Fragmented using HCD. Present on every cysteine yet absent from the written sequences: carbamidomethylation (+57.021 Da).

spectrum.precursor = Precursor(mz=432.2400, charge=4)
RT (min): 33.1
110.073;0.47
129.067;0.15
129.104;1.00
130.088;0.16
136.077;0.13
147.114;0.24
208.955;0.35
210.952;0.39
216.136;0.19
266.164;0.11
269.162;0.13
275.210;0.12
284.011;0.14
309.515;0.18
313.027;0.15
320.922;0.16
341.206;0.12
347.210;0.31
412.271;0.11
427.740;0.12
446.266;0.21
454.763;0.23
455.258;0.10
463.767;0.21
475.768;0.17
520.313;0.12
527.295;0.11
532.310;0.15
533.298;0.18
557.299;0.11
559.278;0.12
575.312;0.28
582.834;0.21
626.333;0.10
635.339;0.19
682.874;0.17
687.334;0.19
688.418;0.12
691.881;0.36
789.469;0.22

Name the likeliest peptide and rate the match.
1) GASKLDDLHTLYHKK: confident

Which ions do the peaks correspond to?
imm(H) (110.073), b2 (129.067), y1-H2O (129.104), y1-NH3 (130.088), imm(Y) (136.077), y1 (147.114), SK internal (216.136), HK internal (266.164), y2 (275.210), y7³⁺ (309.515), y8³⁺ (347.210), y3 (412.271), precursor-H2O⁴⁺ (427.740), y7-H2O²⁺ (454.763), y7-NH3²⁺ (455.258), y7²⁺ (463.767), y8²⁺ (520.313), y13³⁺ (533.298), y10-H2O²⁺ (626.333), y10²⁺ (635.339), y11-H2O²⁺ (682.874), b7 (687.334), y5 (688.418), y11²⁺ (691.881), y6 (789.469)

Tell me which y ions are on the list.
y1, y2, y3, y5, y6, y7, y8, y10, y11 and y13.

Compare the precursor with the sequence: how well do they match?
The expected m/z is 432.2375, making the error +5.7 ppm.